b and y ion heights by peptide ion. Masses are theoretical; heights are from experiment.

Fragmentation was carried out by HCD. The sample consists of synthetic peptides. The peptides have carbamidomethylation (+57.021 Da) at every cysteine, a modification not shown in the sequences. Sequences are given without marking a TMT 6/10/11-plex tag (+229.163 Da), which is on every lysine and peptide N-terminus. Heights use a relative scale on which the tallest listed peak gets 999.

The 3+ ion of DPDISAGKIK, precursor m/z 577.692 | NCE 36
345.1971;759 = b1+
376.2757;200 = y1+
423.8125;20 = y3++
442.2499;10 = b2+
452.3232;110 = y4++
487.8418;60 = y5++
489.3598;100 = y2+
531.3578;120 = y6++
557.2769;410 = b3+
587.8998;629 = y7++
621.8583;120 = b8++
645.4133;50 = y8++
670.3609;50 = b4+
678.4004;70 = b9++
693.9397;999 = y9++
757.3929;30 = b5+
828.4301;20 = b6+
903.6392;40 = y4+
974.6763;20 = y5+
1061.7083;20 = y6+

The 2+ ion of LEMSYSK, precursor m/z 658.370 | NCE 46
343.2543;599 = b1+
376.2757;280 = y1+
463.3078;350 = y2+
472.2969;999 = b2+
603.3373;330 = b3+
626.3711;130 = y3+
690.3694;310 = b4+
713.4031;160 = y4+
844.4436;70 = y5+
853.4327;50 = b5+
940.4647;30 = b6+
973.4862;60 = y6+

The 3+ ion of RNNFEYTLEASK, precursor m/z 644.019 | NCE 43
193.6393;40 = b1++
232.1575;30 = y2++
250.6608;60 = b2++
307.6822;190 = b3++
376.2757;509 = y1+
381.2164;150 = b4++
386.2713;80 = b1+
445.7377;999 = b5++
463.3078;629 = y2+
500.3142;40 = b2+
527.2694;390 = b6++
534.3448;679 = y3+
577.7932;260 = b7++
614.3572;60 = b3+
634.3353;60 = b8++
663.3875;500 = y4+
698.8566;70 = b9++
761.4256;60 = b4+
776.4716;190 = y5+
890.4682;280 = b5+
1053.5315;50 = b6+
1154.5792;40 = b7+

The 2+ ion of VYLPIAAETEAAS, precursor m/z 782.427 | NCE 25
177.0870;37 = y2+
248.1241;74 = y3+
329.2386;74 = b1+
478.2144;74 = y5+
492.3019;74 = b2+
605.3860;592 = b3+
815.5228;999 = b5+
886.5599;999 = b6+
957.5970;592 = b7+
959.4680;37 = y10+
1086.6396;666 = b8+
1187.6874;111 = b9+
1316.7300;148 = b10+
1387.7671;37 = b11+

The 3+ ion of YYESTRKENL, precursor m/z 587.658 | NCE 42
132.1019;110 = y1+
246.1448;60 = y2+
393.2336;889 = b1+
444.7769;70 = y5++
495.3007;60 = y6++
515.2638;160 = b6++
538.8167;400 = y7++
556.2969;889 = b2+
603.3380;330 = y8++
684.8697;340 = y9++
685.3395;999 = b3+
732.4453;220 = y4+
758.4140;70 = b8++
772.3715;340 = b4+
873.4192;120 = b5+
1029.5203;70 = b6+

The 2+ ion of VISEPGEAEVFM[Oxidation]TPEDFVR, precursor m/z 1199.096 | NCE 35
175.1190;240 = y1+
274.1874;30 = y2+
329.2386;999 = b1+
421.2558;619 = y3+
442.3227;639 = b2+
529.3547;420 = b3+
536.2827;150 = y4+
658.3973;909 = b4+
755.4501;40 = b5+
762.3781;410 = y6+
812.4716;40 = b6+
863.4258;110 = y7+
870.4009;10 = y15++
941.5141;180 = b7+
1010.4612;20 = y8+
1012.5513;90 = b8+
1141.5939;230 = b9+
1157.5295;40 = y9+
1240.6622;170 = b10+
1256.5980;40 = y10+
1385.6406;20 = y11+
1387.7307;90 = b11+
1456.6777;30 = y12+
1635.8137;20 = b13+
1739.7946;120 = y15+
1955.8691;40 = y17+

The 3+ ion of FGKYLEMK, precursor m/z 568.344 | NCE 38
376.2757;818 = y1+
377.2386;454 = b1+
396.2626;409 = b3++
434.2601;136 = b2+
477.7943;590 = b4++
507.3162;908 = y2+
534.3363;545 = b5++
598.8576;999 = b6++
635.3857;182 = y6++
636.3588;636 = y3+
663.8964;772 = y7++
749.4429;409 = y4+
791.5180;45 = b3+
912.5062;318 = y5+
954.5813;45 = b4+
1196.7080;45 = b6+

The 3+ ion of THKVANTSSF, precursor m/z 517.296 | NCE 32
166.0863;669 = y1+
234.6420;50 = b2++
253.1183;509 = y2+
413.2710;290 = b3++
462.8052;450 = b4++
468.2768;100 = b2+
498.3238;619 = b5++
555.3452;999 = b6++
605.8691;559 = b7++
649.3851;769 = b8++
692.9011;360 = b9++